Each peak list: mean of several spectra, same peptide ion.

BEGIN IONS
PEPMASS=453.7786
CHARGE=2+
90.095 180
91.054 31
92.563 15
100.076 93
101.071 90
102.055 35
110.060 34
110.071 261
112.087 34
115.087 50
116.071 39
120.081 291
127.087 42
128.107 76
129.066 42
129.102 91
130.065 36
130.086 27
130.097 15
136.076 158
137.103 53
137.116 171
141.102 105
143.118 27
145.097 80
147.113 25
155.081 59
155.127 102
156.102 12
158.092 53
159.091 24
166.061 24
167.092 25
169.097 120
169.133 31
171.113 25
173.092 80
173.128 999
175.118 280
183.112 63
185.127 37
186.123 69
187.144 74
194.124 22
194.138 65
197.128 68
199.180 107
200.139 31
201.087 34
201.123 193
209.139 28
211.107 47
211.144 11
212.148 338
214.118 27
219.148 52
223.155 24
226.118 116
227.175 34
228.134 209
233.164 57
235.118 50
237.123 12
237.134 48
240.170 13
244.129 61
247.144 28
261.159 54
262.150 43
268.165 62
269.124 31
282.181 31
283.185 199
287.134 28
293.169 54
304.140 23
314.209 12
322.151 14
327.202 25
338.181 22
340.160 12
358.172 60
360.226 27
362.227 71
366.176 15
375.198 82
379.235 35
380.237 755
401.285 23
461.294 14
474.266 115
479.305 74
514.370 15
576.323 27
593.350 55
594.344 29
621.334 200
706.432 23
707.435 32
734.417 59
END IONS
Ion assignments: 137.12 is y1-H2O+ | 155.13 is y1+ | 173.13 is a2+ | 183.11 is b2-H2O+ | 194.14 is y2-H2O+ | 201.12 is b2+ | 212.15 is y2+ | 226.12 is internal-PAG | 268.17 is internal-VPA | 283.19 is y3+ | 314.21 is b3+ | 327.20 is internal-LNV | 362.23 is y4-H2O+ | 380.24 is y4+ | 479.31 is y5+ | 576.32 is y6-NH3+ | 593.35 is y6+ | 594.34 is y6+ 13C | 706.43 is y7+ | 734.42 is b8-H2O+
Leading candidate: SLLNVPAGK[Label:13C(6)15N(2)]
Certainty: confident, 99%
Alternatives: none in contention
Modified residues: a heavy SILAC label on K9
Formula: C34[13C]6H71N9[15N]2O12
Calculated mass: 905.5426 Da
Matched intensity: 42%
Bond coverage: 7 of 8
Protein match: Inorganic pyrophosphatase (ppa, P0A7A9)
Position in protein: 2-10

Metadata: Material from Escherichia coli was analysed. Peptides were fragmented with HCD.